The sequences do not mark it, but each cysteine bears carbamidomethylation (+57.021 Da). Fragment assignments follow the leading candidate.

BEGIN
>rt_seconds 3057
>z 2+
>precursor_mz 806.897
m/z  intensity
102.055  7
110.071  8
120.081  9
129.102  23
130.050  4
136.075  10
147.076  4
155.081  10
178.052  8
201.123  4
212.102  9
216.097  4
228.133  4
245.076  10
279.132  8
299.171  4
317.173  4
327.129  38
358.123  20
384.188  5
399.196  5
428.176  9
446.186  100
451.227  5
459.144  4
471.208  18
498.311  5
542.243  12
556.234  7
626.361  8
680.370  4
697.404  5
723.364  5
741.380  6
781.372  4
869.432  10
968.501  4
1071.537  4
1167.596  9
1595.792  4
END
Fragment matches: y1-H2O = 102.055, int. PG = 155.081, int. PGG = 212.102, int. QV = 228.133, int. DE = 245.076, int. AQV = 299.171, int. PGGD = 327.129, b3 = 358.123, y5-H2O = 428.176, y5 = 446.186, b4 = 471.208, b5 = 542.243, y6-H2O = 556.234, b7-H2O = 723.364, b7 = 741.380, b8 = 869.432, b9 = 968.501, y11 = 1071.537, b11 = 1167.596
Call: [Acetyl]-ADEIAKAQVAQPGGDT - 0.90
Mods: acetylation on the N-terminus
Chemical formula: C67H109N19O27
Intensity explained: 68%
Backbone bonds with an ion: 7 of 15
Protein: Adenosine 5'-monophosphoramidase HINT1 (Hint1, P70349)
Species: Mus musculus
Precursor neutral mass: 1611.779 Da
Residues whose order the peaks leave open: A1-E3, K6-A7, A10-Q11, P12-T16

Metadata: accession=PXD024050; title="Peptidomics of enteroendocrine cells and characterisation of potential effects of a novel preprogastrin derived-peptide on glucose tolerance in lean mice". The biological material was derived from Mus musculus. Undigested sample; no protease applied. Data were collected on Q Exactive.